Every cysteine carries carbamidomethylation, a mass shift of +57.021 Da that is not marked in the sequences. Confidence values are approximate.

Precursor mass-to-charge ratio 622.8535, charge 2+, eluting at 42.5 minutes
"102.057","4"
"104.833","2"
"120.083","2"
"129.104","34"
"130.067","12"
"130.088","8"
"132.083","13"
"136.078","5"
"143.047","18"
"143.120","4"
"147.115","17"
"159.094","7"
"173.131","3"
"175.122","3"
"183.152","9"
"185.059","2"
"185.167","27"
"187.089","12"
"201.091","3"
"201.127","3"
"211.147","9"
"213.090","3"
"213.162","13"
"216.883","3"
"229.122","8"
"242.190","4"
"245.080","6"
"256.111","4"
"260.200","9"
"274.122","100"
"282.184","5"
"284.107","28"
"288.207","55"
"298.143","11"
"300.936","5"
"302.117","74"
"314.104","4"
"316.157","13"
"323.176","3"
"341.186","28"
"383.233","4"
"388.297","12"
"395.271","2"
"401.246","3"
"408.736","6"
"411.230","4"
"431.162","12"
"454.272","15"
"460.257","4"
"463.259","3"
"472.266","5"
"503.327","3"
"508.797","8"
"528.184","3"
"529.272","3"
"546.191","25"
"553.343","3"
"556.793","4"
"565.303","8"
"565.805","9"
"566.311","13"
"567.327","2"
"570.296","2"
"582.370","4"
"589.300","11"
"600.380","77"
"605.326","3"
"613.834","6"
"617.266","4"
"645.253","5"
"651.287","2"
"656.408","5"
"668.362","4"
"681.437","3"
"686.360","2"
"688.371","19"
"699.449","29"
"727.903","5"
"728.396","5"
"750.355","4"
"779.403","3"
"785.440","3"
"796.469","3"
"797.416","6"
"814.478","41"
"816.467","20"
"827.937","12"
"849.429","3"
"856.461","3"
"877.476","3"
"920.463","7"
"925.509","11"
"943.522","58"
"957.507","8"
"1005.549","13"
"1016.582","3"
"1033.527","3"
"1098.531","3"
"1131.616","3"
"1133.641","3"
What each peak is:
175.12 y1 +R
288.21 y2 +L
460.26 y4 +GD
589.30 y5 +E
688.37 y6 +V
816.47 y7 +K
408.74 y7++
1016.58 y9 +SL
508.80 y9++
1131.62 y10 +D
566.31 y10++
229.12 b2 +ID
316.16 b3 +S
656.41 b6 +LKV
785.44 b7 +E
957.51 b9 +GD
298.14 b3-H2O
411.23 b4-H2O
201.13 a2
102.06 imm E
First choice: IDSLKVEGDLR, 50%; alternatively IDSIKVEGDLR, 50%
Neutral mass: 1243.692 Da

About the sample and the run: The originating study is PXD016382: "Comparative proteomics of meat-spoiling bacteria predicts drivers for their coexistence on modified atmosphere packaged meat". The sample was digested using trypsin. Acquisition: HCD on Q Exactive HF-X.